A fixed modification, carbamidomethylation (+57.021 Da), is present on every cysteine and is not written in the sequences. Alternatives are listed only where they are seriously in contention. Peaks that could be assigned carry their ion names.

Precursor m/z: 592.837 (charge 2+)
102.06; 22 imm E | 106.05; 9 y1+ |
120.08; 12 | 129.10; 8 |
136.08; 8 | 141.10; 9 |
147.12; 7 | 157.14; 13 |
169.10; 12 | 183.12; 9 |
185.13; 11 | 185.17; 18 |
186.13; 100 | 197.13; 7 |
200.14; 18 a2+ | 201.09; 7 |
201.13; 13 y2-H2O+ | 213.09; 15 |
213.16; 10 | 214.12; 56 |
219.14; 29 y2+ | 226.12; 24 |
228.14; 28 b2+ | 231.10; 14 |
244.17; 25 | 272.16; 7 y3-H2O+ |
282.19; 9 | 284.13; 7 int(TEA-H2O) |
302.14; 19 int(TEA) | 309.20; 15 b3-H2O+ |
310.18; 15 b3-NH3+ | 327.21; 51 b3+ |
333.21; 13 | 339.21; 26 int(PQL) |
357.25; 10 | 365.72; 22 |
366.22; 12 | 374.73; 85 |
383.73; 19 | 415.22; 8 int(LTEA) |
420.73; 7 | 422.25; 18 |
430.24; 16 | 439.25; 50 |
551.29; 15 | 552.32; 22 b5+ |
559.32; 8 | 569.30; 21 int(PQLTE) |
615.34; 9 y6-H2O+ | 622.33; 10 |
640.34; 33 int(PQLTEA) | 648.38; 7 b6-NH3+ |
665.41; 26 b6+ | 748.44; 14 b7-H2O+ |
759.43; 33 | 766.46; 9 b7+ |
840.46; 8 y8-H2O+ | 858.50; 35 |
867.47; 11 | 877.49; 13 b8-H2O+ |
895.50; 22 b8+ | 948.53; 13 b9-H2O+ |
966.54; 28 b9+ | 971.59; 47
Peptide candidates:
1. QVVPQLTEALS (99%)
Theoretical neutral mass: 1183.6449 Da
Explained intensity: 39%
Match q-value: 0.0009
Observed mass: 1183.659 Da
Likely interfering peptide: NVLVSLSDLPK/2 at m/z 592.86, with y1+ 147.12, b2+ 214.12, y2+ 244.17, y3+ 357.25, y5+ 559.32, y7+ 759.43, y8+ 858.50, y9+ 971.59

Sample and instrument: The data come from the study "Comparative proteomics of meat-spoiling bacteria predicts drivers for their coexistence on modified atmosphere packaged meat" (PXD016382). enzyme=trypsin. MS2 spectra: HCD, acquired on Q Exactive HF-X.